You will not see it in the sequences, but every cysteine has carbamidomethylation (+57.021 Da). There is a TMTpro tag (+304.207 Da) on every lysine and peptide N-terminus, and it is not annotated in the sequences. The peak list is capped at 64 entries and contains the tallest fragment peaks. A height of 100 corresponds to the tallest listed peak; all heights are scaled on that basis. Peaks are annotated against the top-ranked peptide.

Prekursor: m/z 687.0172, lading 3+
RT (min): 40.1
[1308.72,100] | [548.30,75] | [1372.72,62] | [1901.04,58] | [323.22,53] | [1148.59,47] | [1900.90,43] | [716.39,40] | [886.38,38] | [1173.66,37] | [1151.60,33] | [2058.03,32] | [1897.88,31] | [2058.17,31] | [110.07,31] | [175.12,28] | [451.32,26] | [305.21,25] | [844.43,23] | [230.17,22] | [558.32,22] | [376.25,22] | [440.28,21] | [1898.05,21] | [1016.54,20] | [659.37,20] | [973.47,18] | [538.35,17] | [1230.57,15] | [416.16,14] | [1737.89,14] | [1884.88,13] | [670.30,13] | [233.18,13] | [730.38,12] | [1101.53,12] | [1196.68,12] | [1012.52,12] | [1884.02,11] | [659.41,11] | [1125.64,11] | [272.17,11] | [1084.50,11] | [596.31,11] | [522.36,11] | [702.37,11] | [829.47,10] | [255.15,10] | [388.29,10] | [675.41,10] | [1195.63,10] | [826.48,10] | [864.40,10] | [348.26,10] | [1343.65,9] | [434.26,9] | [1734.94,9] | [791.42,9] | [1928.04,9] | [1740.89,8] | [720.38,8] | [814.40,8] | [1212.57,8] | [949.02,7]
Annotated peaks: 175.12 y1 | 730.38 y6 | 844.43 y7 | 973.47 y8 | 1101.53 y9 | 1230.57 y10 | 1343.65 y11 | 434.26 b1 | 548.30 b2 | 716.39 b4 | 829.47 b5 | 1084.50 y9-NH3 | 1212.57 y10-H2O | 305.21 intact tag
Possible sequences:
1. ENPALEQENGQEQLR (99%)
Precursor mass error: -0.2 ppm | Backbone bonds with an ion: 9 of 14 | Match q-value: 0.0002 | Organism: Rattus norvegicus | Precursor neutral mass: 2058.030 Da

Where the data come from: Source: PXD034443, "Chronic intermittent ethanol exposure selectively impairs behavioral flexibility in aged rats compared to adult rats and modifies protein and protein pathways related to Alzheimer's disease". The sample was taken from Rattus norvegicus. Sample details: material: hippocampus; time: aged (70 weeks old at start); tmt mix: ethanol gavage and water gavage rats; fraction: 1. Protein digestion was performed with trypsin. Spectra were acquired on Q Exactive HF.